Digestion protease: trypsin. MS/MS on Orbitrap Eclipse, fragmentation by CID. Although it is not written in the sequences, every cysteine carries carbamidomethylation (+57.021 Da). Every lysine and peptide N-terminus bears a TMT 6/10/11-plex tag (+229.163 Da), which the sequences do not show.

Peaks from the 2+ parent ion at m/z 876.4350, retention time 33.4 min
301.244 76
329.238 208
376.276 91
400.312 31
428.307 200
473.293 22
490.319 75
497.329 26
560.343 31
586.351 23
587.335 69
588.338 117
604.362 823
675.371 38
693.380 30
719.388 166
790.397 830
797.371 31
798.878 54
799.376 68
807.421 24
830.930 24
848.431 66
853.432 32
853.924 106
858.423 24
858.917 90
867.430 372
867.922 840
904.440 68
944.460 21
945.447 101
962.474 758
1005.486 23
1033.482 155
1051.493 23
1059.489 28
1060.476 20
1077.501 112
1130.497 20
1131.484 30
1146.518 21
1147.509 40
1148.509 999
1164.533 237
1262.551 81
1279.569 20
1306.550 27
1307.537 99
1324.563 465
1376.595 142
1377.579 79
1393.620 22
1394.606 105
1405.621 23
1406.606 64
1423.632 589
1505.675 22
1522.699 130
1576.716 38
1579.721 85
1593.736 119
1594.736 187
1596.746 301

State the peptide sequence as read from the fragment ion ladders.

A precursor at m/z 876.4350 with charge 2+ means a neutral mass of 1750.855 Da.

y ions read from the C-terminal end; the starting point is water plus a proton (19.018):
y1 376.276: +357.258 = K(+229.16)
y2 490.319: +114.043 = N
y3 604.362: +114.043 = N
y4 719.388: +115.026 = D
y5 848.431: +129.043 = E
y6 962.474: +114.043 = N
y7 1077.501: +115.027 = D
y8 1164.533: +87.032 = S
y9 1324.563: +160.030 = C(+57.02)
y10 1423.632: +99.069 = V
MH+ - last y ion: 328.23 = V with the terminal +229.16

b ions in order from the N-terminus, measured from a proton (1.007):
b1 329.238: +328.231 = V with the terminal +229.16
b2 428.307: +99.069 = V
b3 588.338: +160.031 = C(+57.02)
b4 675.371: +87.033 = S
b5 790.397: +115.026 = D
b6 904.440: +114.043 = N
b7 1033.482: +129.042 = E
b8 1148.509: +115.027 = D
b9 1262.551: +114.042 = N
b10 1376.595: +114.044 = N
Delta (MH+ - H2O - last b): 357.26 = K(+229.16)

VVCSDNEDNNK is the matched peptide, and its calculated mass is 1750.856 Da.

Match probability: 0.99
Ion assignments: a1 301.24; b1 329.24; y1 376.28; a2 400.31; b2 428.31; y2-NH3 473.29; y2 490.32; a3 560.34; y3-H2O 586.35; y3-NH3 587.34; b3 588.34; y3 604.36; b4 675.37; y4 719.39; b5 790.40; y5 848.43; precursor-H2O 2+ 867.43; precursor-NH3 2+ 867.92; b6 904.44; y6-H2O 944.46; y6-NH3 945.45; y6 962.47; a7 1005.49; b7 1033.48; y7-H2O 1059.49; y7-NH3 1060.48; y7 1077.50; b8-H2O 1130.50; b8-NH3 1131.48; y8-H2O 1146.52; y8-NH3 1147.51; b8 1148.51; y8 1164.53; b9 1262.55; y9-H2O 1306.55; y9-NH3 1307.54; y9 1324.56; b10 1376.60; y10-H2O 1405.62; y10-NH3 1406.61; y10 1423.63